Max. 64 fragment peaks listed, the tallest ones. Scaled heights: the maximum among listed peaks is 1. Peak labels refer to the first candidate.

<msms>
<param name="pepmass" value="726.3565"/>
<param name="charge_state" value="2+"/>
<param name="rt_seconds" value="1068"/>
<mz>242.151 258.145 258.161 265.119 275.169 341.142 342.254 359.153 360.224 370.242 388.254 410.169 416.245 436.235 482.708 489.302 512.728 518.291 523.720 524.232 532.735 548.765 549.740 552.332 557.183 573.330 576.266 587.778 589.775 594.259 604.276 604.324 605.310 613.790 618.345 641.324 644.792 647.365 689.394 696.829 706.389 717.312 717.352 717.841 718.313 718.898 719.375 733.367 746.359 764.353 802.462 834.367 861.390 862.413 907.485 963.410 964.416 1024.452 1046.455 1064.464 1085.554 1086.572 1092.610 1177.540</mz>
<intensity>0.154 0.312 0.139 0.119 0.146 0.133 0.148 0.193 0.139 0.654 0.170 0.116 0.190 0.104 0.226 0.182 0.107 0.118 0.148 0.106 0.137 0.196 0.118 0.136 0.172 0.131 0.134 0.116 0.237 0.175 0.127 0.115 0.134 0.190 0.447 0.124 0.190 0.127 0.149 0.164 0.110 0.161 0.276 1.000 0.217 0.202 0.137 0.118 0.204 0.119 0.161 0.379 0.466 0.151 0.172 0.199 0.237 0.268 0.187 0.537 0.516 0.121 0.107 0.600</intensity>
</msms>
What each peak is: 275.169 = y2 | 388.254 = y3 | 489.302 = y4 | 618.345 = y5 | 733.367 = y6 | 604.324 = b5 | 834.367 = b7 | 963.410 = b8 | 1064.464 = b9 | 532.735 = b9^2 | 1177.540 = b10 | 258.145 = y2-NH3 | 370.242 = y3-H2O | 1046.455 = b9-H2O | 524.232 = b9-NH3^2 | 644.792 = b11-NH3^2 | 717.352 = precursor-H2O^2 | 717.841 = precursor-NH3^2 | 964.416 = b8 M+1
Possible peptides:
#1 RGYNLDDETIQK: 0.99
PTMs: none
Formula: C61H98N18O23
Monoisotopic mass: 1450.7052 Da
Precursor error: -4.7 ppm
Share of listed intensity explained: 44%
Backbone bonds with an ion: 6 of 11
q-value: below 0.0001
Order not fixed by the main ion series: R1-L5, Q11-K12

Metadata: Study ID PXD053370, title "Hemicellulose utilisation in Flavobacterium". Sample from Flavobacterium sp. F52. Experimental condition: strain: DSM2064 (UW101); material: whole cells; medium: minimal A medium with xyloglucan. Protease for the digest: trypsin. The mass spectrometer used for acquisition was Orbitrap Fusion.